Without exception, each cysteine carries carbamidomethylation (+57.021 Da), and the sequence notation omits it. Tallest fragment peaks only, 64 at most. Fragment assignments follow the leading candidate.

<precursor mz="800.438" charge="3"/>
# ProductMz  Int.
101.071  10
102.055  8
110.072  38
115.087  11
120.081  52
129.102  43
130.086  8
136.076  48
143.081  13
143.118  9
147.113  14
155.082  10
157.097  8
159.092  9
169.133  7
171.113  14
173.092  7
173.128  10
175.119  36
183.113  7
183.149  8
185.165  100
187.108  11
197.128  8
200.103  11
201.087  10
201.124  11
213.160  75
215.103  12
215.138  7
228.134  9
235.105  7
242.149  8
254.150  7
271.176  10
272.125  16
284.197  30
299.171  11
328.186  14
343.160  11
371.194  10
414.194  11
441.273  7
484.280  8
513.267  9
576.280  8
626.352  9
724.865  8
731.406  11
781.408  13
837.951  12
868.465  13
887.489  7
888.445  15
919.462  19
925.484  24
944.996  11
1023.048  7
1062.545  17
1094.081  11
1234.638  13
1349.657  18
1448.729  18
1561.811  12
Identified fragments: 175.119 y1; 731.406 y7; 868.465 y8; 925.484 y9; 1062.545 y10; 1234.638 y12; 1349.657 y13; 1448.729 y14; 724.865 y14++; 1561.811 y15; 781.408 y15++; 837.951 y16++; 887.489 y17++; 944.996 y18++; 1023.048 y20++; 1094.081 y22++; 213.160 b2; 284.197 b3; 626.352 b7; 185.165 a2; 115.087 internal AA-CO; 129.102 internal GV-CO; 143.081 internal AA; 143.118 internal VA-CO; 155.082 internal TA-H2O; 157.097 internal GV; 171.113 internal VA; 173.092 internal TA; 187.108 internal VD-CO; 200.103 internal AAG; 215.103 internal VD; 228.134 internal AGV; 242.149 internal VAA; 272.125 internal GVD; 299.171 internal VAAG; 328.186 internal DVI; 343.160 internal AGVD; 371.194 internal GVDV; 441.273 internal DVII; 102.055 E immonium; 110.072 H immonium
Putative peptide: LVAAGVDVIIVDTAHGHSAGVLER (firm, 99%)
Modifications: none
Calculated monoisotopic mass: 2398.2969 Da
Share of listed intensity explained: 71%
Backbone bonds with an ion: 15 of 23
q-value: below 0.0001
Taxon: Bordetella bronchiseptica
Neutral mass: 2398.292 Da

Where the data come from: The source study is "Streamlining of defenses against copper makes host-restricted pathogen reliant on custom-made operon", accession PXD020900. The sample was sourced from Bordetella bronchiseptica. Experimental condition: material: cells; medium: Stainer-Scholte medium. Peptides were generated by digestion with trypsin. The data come from Q Exactive.